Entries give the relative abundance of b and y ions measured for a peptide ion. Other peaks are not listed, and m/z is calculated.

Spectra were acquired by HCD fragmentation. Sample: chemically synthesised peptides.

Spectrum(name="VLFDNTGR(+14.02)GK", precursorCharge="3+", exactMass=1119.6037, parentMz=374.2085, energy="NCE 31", mzs=np.array([761.390, 646.363, 454.733, 431.272, 532.320, 381.199, 323.685, 908.458, 213.160, 511.275, 204.134, 266.664]), intensities=np.array([100, 92, 61, 47, 44, 27, 22, 21, 19, 12, 6, 5]), label=["y(7)", "y(6)", "y(8)^2", "y(4)", "y(5)", "y(7)^2", "y(6)^2", "y(8)", "b(2)", "y(9)^2", "y(2)", "y(5)^2"])

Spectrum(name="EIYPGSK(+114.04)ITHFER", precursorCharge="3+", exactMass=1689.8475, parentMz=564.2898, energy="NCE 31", mzs=np.array([643.336, 724.868, 594.810, 243.134, 689.337, 451.230, 566.299, 802.421, 588.289, 175.119, 304.162, 522.783, 1188.612, 345.172, 1044.558]), intensities=np.array([100, 22, 18, 12, 12, 6, 6, 6, 5, 4, 4, 3, 3, 1, 1]), label=["y(10)^2", "y(11)^2", "y(9)^2", "b(2)", "y(5)", "y(3)", "y(8)^2", "y(6)", "y(4)", "y(1)", "y(2)", "y(7)^2", "y(9)", "y(5)^2", "y(7)"])

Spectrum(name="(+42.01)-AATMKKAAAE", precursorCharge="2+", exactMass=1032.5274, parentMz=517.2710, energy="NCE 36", mzs=np.array([148.060, 219.098, 185.092, 286.140, 617.362, 489.267, 748.402, 425.229, 460.747, 744.407, 849.450]), intensities=np.array([100, 39, 12, 11, 11, 8, 8, 6, 6, 4, 4]), label=["y(1)", "y(2)", "b(2)", "b(3)", "y(6)", "y(5)", "y(7)", "y(8)^2", "y(9)^2", "b(7)", "y(8)"])

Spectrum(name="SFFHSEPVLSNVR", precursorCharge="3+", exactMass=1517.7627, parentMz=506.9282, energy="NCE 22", mzs=np.array([588.346, 475.262, 416.685, 931.431, 294.677, 735.310, 392.737, 466.219, 642.838, 388.230, 522.761, 832.362, 687.415, 784.468, 235.108, 368.158, 566.277, 238.135, 274.187, 716.373, 175.119]), intensities=np.array([100, 70, 64, 52, 29, 28, 22, 22, 15, 11, 10, 10, 7, 6, 5, 3, 3, 2, 2, 2, 1]), label=["y(5)", "y(4)", "b(7)^2", "b(8)", "y(5)^2", "b(6)", "y(7)^2", "b(8)^2", "y(11)^2", "y(3)", "b(9)^2", "b(7)", "y(6)", "y(7)", "b(2)", "b(6)^2", "b(10)^2", "y(4)^2", "y(2)", "y(12)^2", "y(1)"])

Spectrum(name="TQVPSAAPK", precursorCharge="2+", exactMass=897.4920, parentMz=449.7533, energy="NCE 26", mzs=np.array([570.325, 230.114, 669.393, 329.182, 244.166, 285.666, 426.235, 315.203, 473.272, 335.200, 386.240]), intensities=np.array([100, 94, 56, 18, 12, 5, 5, 3, 2, 1, 1]), label=["y(6)", "b(2)", "y(7)", "b(3)", "y(2)", "y(6)^2", "b(4)", "y(3)", "y(5)", "y(7)^2", "y(4)"])

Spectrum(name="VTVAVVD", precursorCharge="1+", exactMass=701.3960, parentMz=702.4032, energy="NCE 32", mzs=np.array([371.229, 470.297, 300.192, 201.123, 233.113]), intensities=np.array([100, 29, 19, 15, 11]), label=["b(4)", "b(5)", "b(3)", "b(2)", "y(2)"])

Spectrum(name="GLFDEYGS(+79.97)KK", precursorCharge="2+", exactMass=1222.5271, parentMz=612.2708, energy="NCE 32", mzs=np.array([171.113, 147.113, 906.360, 1053.429, 662.291, 791.333, 433.208, 275.208, 318.181, 527.218, 562.251]), intensities=np.array([100, 50, 49, 46, 35, 31, 25, 20, 16, 13, 12]), label=["b(2)", "y(1)", "y(7)", "y(8)", "y(5)", "y(6)", "b(4)", "y(2)", "b(3)", "y(8)^2", "b(5)"])

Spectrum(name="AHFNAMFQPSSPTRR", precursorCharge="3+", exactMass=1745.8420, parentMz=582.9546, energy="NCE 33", mzs=np.array([769.880, 209.103, 696.346, 639.325, 356.172, 175.119, 400.722, 800.437, 603.806, 538.286, 541.252, 672.292, 470.215, 464.752, 616.353, 819.361, 838.410]), intensities=np.array([100, 60, 41, 12, 11, 10, 10, 10, 8, 5, 4, 4, 3, 2, 2, 2, 1]), label=["y(13)^2", "b(2)", "y(12)^2", "y(11)^2", "b(3)", "y(1)", "y(7)^2", "y(7)", "y(10)^2", "y(9)^2", "b(5)", "b(6)", "b(4)", "y(8)^2", "y(5)", "b(7)", "y(14)^2"])

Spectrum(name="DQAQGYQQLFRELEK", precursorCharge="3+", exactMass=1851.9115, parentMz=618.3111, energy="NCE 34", mzs=np.array([244.093, 705.872, 805.420, 147.113, 315.130, 769.902, 276.155, 595.830, 821.452, 677.362, 674.383, 934.536, 1062.594, 389.239, 531.801, 1190.653, 518.282, 411.229, 467.771, 1410.738]), intensities=np.array([100, 53, 49, 23, 22, 21, 13, 12, 11, 10, 9, 8, 8, 6, 6, 4, 3, 2, 2, 2]), label=["b(2)", "y(11)^2", "y(13)^2", "y(1)", "b(3)", "y(12)^2", "y(2)", "y(9)^2", "y(6)", "y(10)^2", "y(5)", "y(7)", "y(8)", "y(3)", "y(8)^2", "y(9)", "y(4)", "y(6)^2", "y(7)^2", "y(11)"])

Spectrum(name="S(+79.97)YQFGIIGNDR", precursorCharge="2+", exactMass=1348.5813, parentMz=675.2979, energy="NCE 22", mzs=np.array([891.468, 744.400, 574.294, 461.210, 459.128, 510.267, 687.378, 606.196, 776.302, 1019.527, 404.189, 663.217, 331.069, 889.386, 290.146, 175.119, 446.238, 591.799]), intensities=np.array([100, 83, 78, 65, 34, 23, 15, 13, 10, 10, 8, 7, 6, 5, 4, 3, 3, 2]), label=["y(8)", "y(7)", "y(5)", "y(4)", "b(3)", "y(9)^2", "y(6)", "b(4)", "b(6)", "y(9)", "y(3)", "b(5)", "b(2)", "b(7)", "y(2)", "y(1)", "y(8)^2", "y(10)^2"])

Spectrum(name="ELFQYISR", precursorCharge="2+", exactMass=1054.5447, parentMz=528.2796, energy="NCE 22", mzs=np.array([538.298, 407.216, 262.151, 813.425, 666.357, 375.235, 243.134, 333.682, 175.119, 390.202, 463.758, 518.261, 681.324, 794.408]), intensities=np.array([100, 67, 59, 58, 50, 46, 39, 12, 8, 8, 5, 4, 3, 2]), label=["y(4)", "y(6)^2", "y(2)", "y(6)", "y(5)", "y(3)", "b(2)", "y(5)^2", "y(1)", "b(3)", "y(7)^2", "b(4)", "b(5)", "b(6)"])

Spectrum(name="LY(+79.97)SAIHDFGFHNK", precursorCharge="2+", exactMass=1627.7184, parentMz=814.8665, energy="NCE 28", mzs=np.array([1001.459, 515.190, 765.333, 864.400, 261.156, 749.373, 636.810, 357.121, 880.360, 741.814, 1114.543, 628.274, 684.792, 1231.518, 1272.612, 557.775, 398.215, 147.113]), intensities=np.array([100, 72, 50, 44, 28, 26, 25, 22, 22, 21, 20, 19, 19, 18, 18, 17, 16, 15]), label=["y(8)", "b(4)", "b(6)", "y(7)", "y(2)", "y(6)", "y(11)^2", "b(2)", "b(7)", "b(12)^2", "y(9)", "b(5)", "b(11)^2", "b(10)", "y(11)", "y(9)^2", "y(3)", "y(1)"])

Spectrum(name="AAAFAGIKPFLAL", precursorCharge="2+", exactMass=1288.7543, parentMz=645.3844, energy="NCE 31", mzs=np.array([214.119, 858.545, 929.582, 203.139, 560.344, 143.081, 361.187, 688.439, 132.102, 1087.630, 1076.650, 974.546, 602.330, 489.246, 432.224, 801.523, 1147.687, 1158.667, 316.223, 544.319, 730.425]), intensities=np.array([100, 82, 78, 65, 58, 51, 51, 40, 39, 29, 27, 26, 22, 20, 18, 13, 11, 11, 5, 5, 4]), label=["b(3)", "y(8)", "y(9)", "y(2)", "y(5)", "b(2)", "b(4)", "y(6)", "y(1)", "b(11)", "y(10)", "b(10)", "b(7)", "b(6)", "b(5)", "y(7)", "y(11)", "b(12)", "y(3)", "b(11)^2", "b(8)"])